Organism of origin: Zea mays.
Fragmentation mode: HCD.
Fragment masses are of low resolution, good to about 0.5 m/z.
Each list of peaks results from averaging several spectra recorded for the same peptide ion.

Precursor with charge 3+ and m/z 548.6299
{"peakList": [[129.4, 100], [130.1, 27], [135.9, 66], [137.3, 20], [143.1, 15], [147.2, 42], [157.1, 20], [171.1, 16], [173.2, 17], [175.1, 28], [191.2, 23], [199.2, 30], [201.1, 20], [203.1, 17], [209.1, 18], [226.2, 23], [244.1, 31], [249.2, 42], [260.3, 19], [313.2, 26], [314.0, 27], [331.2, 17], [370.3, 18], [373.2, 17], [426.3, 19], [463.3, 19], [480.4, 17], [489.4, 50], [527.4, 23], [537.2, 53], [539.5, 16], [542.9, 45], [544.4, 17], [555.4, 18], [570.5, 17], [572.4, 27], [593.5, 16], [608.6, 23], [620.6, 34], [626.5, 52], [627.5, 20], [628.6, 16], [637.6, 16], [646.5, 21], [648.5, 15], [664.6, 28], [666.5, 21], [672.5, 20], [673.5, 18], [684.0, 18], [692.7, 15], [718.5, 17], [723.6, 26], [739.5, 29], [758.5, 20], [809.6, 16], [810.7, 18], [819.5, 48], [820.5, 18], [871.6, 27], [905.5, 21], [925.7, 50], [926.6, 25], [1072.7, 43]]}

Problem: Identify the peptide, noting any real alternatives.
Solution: KNESIFGELHTQIK
Conf.: 0.99

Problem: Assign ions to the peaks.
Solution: {"y1": 147.2, "y2": 260.3, "y4": 489.4, "y5": 626.5, "y5++": 314.0, "y6": 739.5, "y8": 925.7, "y8++": 463.3, "y9": 1072.7, "y9++": 537.2, "y10++": 593.5, "y13++": 758.5, "b5": 572.4, "b8": 905.5, "b2-NH3": 226.2, "b5-NH3": 555.4, "b12-H2O++": 684.0, "a5": 544.4, "y3-H2O or y6++": 370.3, "precursor-H2O+++": 542.9, "y5 M+1": 627.5, "y8 M+1": 926.6}